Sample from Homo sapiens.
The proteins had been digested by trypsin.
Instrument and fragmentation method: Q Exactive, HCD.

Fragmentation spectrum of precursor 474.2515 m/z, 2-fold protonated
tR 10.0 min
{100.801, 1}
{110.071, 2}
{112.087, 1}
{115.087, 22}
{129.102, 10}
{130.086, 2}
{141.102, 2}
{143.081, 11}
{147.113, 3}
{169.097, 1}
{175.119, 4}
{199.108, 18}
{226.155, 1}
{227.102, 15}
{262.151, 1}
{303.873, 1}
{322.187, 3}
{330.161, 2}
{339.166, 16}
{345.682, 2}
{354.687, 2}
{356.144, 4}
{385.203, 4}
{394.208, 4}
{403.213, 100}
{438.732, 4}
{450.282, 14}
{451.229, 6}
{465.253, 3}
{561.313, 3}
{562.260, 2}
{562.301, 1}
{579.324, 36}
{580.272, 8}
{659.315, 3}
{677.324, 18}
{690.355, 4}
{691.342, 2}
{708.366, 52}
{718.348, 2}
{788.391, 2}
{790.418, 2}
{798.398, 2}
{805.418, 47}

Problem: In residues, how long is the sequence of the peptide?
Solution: Length: 8 residues.

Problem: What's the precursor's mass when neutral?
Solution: Evaluating 2 × (m/z − 1.00728) gives 946.488 Da.

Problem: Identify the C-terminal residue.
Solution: Lysine (K).

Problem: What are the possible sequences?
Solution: AAPEEFRK
Match confidence: 0.99

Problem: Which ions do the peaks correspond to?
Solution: imm R-NH3 (112.087); a2 (115.087); y1-H2O (129.102); y1-NH3 (130.086); int. AP-CO (141.102); b2 (143.081); y1 (147.113); int. AP (169.097); int. PE-CO (199.108); int. PE (227.102); y5-H2O++ (345.682); y5++ (354.687); int. PEE (356.144); y6-H2O++ (394.208); y6++ (403.213); y7++ (438.732); y3 (450.282); y4-H2O (561.313); int. EEFR (562.260); y4-NH3 (562.301); y4 (579.324); int. PEEFR (659.315); y5-H2O (690.355); y5-NH3 (691.342); y5 (708.366); y6-NH3 (788.391); y6 (805.418)

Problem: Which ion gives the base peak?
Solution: m/z 403.213 is labelled y6++, which refers to the last 6 residues (PEEFRK), charge 2+.